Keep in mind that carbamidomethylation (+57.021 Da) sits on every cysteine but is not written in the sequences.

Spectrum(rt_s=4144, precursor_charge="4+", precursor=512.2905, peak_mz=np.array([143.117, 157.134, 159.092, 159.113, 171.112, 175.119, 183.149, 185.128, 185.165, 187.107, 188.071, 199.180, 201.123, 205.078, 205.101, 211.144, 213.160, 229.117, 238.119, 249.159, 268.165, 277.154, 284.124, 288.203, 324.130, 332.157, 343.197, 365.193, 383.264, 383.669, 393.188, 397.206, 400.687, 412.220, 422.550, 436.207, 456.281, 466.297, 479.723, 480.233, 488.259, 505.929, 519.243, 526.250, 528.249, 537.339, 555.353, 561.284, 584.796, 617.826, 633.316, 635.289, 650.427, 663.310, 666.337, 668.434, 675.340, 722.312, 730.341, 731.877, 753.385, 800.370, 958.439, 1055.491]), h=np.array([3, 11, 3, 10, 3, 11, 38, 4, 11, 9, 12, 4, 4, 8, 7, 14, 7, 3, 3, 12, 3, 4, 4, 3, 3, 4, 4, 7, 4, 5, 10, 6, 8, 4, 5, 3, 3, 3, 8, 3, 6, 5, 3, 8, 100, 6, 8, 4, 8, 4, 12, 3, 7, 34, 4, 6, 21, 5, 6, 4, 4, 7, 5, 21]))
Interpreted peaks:
* 175.119 = y1
* 663.310 = y5
* 332.157 = y5²⁺
* 800.370 = y6
* 400.687 = y6²⁺
* 436.207 = y7²⁺
* 958.439 = y8
* 479.723 = y8²⁺
* 1055.491 = y9
* 528.249 = y9²⁺
* 584.796 = y10²⁺
* 633.316 = y11²⁺
* 422.550 = y11³⁺
* 213.160 = b2
* 668.434 = b7
* 519.243 = y9-H2O²⁺
* 650.427 = b7-H2O
* 185.165 = a2
* 143.117 = internal LG-CO
* 157.134 = internal IA-CO
* 171.112 = internal LG
* 183.149 = internal IP-CO
* 185.128 = internal IA
* 211.144 = internal IP
* 268.165 = internal GIP
* 343.197 = internal ATLG
* 393.188 = internal PSAH
Shortlist:
#1 VLIATLGIPLPSAHPEFDR: confident
Modifications: none
Formula: C95H152N24O26
Explained intensity: 63%
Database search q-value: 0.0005
Observed mass: 2045.133 Da
Order not shown by the fragments: V1-L2, I3-G7, P15-D18

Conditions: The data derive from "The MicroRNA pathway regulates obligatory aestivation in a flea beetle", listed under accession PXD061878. Species: Psylliodes chrysocephalus. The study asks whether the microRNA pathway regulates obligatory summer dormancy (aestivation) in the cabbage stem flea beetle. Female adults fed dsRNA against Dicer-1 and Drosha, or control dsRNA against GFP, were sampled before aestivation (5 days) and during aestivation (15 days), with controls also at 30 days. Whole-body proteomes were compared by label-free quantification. Experimental condition: material: whole body, adult females (pool of 4). The peptides come from proteins digested with trypsin. Precursors were fragmented using HCD; instrument: Q Exactive.